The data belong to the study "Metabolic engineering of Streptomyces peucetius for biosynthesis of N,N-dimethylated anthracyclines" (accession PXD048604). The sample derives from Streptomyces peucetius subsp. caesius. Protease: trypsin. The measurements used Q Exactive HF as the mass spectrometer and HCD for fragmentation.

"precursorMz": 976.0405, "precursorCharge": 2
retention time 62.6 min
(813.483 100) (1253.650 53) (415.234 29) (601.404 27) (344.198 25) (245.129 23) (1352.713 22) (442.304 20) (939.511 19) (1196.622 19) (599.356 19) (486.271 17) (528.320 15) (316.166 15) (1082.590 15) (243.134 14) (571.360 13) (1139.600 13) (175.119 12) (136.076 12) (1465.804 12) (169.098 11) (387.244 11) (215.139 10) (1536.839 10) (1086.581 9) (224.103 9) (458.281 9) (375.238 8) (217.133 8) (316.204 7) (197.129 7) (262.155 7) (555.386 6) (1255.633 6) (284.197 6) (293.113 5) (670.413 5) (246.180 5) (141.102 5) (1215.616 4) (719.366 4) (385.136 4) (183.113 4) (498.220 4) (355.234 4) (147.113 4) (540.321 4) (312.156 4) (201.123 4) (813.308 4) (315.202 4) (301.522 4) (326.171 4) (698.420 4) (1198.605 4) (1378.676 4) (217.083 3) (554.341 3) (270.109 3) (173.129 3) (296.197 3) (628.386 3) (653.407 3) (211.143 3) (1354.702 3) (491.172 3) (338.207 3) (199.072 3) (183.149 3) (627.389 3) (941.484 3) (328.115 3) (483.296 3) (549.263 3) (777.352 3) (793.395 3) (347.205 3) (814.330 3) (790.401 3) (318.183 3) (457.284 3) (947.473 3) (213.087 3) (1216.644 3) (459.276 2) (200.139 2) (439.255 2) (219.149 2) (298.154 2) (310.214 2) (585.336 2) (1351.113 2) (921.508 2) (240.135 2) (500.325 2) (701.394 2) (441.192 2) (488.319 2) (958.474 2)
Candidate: APFVALVGGGPGDPDLITVR
Reliability: 99%
PTMs: none; Molecular formula: C89H143N23O26; Monoisotopic mass: 1950.0575 Da; Error: +4.6 ppm; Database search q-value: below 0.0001; Protein: Uroporphyrinogen-III C-methyltransferase (cobA, A0ABY6I2D4); Location: 169-188
Peaks accounted for: 141.102 a2, 169.098 b2, 173.129 int TV-CO, 175.119 y1, 183.113 int TV-H2O, 197.129 int IT-H2O, 201.123 int TV, 213.087 int DP, 215.139 int IT, 217.133 int PF-CO, 245.129 int PF, 270.109 int PGD, 284.197 int VAL, 298.154 b3-H2O, 316.166 b3, 318.183 int FVA, 326.171 int PDL, 328.115 int DPD, 344.198 int PFV, 375.238 y3, 385.136 int GDPD, 415.234 b4, 439.255 int PDLI, 486.271 b5, 488.319 y4, 528.320 int PFVAL, 571.360 a6, 599.356 b6, 601.404 y5, 627.389 int PFVALV, 698.420 b7, 813.483 y7, 1082.590 y10, 1139.600 y11, 1196.622 y12, 1253.650 y13, 1352.713 y14, 1465.804 y15, 1536.839 y16
Likely co-fragmented peptide: ELLSEYEFPGDDLPVVK/2 at m/z 975.49, with 147.113 y1, 243.134 b2, 246.180 y2, 442.304 y4, 555.386 y5, 670.413 y6, 939.511 y9, 1086.581 y10